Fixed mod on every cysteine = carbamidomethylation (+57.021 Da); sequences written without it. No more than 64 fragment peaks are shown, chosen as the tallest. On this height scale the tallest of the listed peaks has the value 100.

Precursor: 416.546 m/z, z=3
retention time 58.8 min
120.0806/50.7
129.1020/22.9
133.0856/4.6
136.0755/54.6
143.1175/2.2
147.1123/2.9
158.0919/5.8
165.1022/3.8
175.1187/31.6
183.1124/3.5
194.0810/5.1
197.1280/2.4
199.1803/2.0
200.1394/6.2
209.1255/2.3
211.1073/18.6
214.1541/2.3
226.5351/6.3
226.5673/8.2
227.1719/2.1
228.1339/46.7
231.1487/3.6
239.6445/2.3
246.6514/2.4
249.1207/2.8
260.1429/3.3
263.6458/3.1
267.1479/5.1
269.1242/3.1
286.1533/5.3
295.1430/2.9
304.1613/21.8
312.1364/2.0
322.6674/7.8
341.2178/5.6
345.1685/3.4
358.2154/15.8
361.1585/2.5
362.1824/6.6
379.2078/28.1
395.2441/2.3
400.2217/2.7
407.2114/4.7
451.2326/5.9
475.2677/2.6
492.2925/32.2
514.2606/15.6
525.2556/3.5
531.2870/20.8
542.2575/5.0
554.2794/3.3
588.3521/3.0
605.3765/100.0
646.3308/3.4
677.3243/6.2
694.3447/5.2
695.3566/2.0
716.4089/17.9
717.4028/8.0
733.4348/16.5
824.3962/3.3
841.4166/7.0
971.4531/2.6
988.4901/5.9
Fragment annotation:
  175.1187 y1+
  304.1613 y2+
  209.1255 y3++
  531.2870 y4+
  694.3447 y5+
  841.4166 y6+
  988.4901 y7+
  260.1429 b2+
  407.2114 b3+
  554.2794 b4+
  158.0919 y1-NH3+
  286.1533 y2-H2O+
  400.2217 y3-NH3+
  514.2606 y4-NH3+
  677.3243 y5-NH3+
  824.3962 y6-NH3+
  971.4531 y7-NH3+
  120.0806 immonium F
  136.0755 immonium Y
Interpretation: MKFFYNLER (prob. 99%)
Modifications: none
Formula: C59H86N14O14S
Matched intensity: 37%
Backbone bonds with an ion: 7 of 8
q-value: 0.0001
Protein: Uncharacterized protein (Ferpe_1141, H9UCJ9)
Organism: Fervidobacterium pennivorans
Measured neutral mass: 1246.616 Da
Stretches of unproven order: M1-K2
Likely interfering peptide: VQLIGFR/2 at m/z 416.76, with b2+ 228.1339, b3+ 341.2178, y3+ 379.2078, y4+ 492.2925, y5+ 605.3765, y6+ 733.4348

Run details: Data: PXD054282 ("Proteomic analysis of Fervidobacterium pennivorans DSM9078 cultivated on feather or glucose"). Sample: Fervidobacterium pennivorans DSM 9078. Proteins were extracted by bead-beating, briefly run into SDS-PAGE as a single band, alkylated and digested with trypsin. Peptides were analysed on an Orbitrap Exploris 480 in data-dependent mode and quantified by spectral counting. Conditions of this sample: strain: DSM 9078; genome: CP003260. Protein cleavage by trypsin. What were the spectra measured on? Orbitrap Exploris 480.